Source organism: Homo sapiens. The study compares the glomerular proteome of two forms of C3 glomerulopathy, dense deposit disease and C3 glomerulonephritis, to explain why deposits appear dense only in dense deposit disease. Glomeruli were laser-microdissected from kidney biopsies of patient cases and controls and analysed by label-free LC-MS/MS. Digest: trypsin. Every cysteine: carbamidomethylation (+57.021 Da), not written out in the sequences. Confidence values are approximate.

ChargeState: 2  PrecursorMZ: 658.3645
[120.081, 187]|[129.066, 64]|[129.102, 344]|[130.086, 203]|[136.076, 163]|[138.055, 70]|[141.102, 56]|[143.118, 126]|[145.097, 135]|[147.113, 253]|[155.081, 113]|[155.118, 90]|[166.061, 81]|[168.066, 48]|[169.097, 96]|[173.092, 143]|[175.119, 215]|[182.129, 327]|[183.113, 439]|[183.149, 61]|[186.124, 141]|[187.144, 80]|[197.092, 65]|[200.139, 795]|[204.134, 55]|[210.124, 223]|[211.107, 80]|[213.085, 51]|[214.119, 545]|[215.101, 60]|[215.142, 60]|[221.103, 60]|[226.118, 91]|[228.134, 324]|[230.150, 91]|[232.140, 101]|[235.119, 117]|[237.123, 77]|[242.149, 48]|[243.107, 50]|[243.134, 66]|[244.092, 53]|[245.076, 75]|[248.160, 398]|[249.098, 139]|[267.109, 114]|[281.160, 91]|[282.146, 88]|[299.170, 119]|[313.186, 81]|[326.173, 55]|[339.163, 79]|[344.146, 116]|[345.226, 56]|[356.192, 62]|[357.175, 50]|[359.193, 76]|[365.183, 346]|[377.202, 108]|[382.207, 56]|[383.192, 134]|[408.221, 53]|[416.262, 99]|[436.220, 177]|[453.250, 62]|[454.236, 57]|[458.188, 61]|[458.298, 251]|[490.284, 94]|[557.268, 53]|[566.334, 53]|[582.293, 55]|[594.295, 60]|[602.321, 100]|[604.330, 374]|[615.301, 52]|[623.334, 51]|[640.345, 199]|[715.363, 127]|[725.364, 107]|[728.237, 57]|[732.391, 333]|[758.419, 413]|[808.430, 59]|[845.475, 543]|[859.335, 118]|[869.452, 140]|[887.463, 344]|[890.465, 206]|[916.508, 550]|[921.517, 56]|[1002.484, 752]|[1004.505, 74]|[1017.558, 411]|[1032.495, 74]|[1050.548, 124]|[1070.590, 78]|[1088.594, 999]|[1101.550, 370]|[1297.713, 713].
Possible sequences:
1. QVATALQNLQ[+0.9840]TK, probability 99%
Mods: deamidation on Q10 | Theoretical neutral mass: 1314.7143 Da | Mass error: +0.1 ppm | Backbone bonds with an ion: 10 of 11 | Taxon: Homo sapiens | Order not shown by the fragments: Q1-V2
Assignments:
ion	m/z
y1	147.11
y2	248.16
y3	377.20
y4	490.28
y5	604.33
y6	732.39
y7	845.48
y8	916.51
y9	1017.56
y10	1088.59
b2	228.13
b3	299.17
y1-H2O	129.10
y1-NH3	130.09
y2-H2O	230.15
y3-H2O	359.19
y6-NH3	715.36
y10-H2O	1070.59
b2-H2O	210.12
b2-NH3	211.11
b3-H2O	281.16
b3-NH3	282.15
b4-H2O	382.21
b4-NH3	383.19
b5-H2O	453.25
b5-NH3	454.24
b6-H2O	566.33
b8-H2O	808.43
b9-H2O	921.52
b10-H2O	1050.55
a2	200.14
int(AT-CO)	145.10
int(AT-H2O)	155.08
int(AT)	173.09
int(LQ)	242.15
int(QN)	243.11
int(LQ[+0.9840])	243.13
int(ALQ)	313.19
int(LQN)	356.19
int(NLQ[+0.9840])	357.18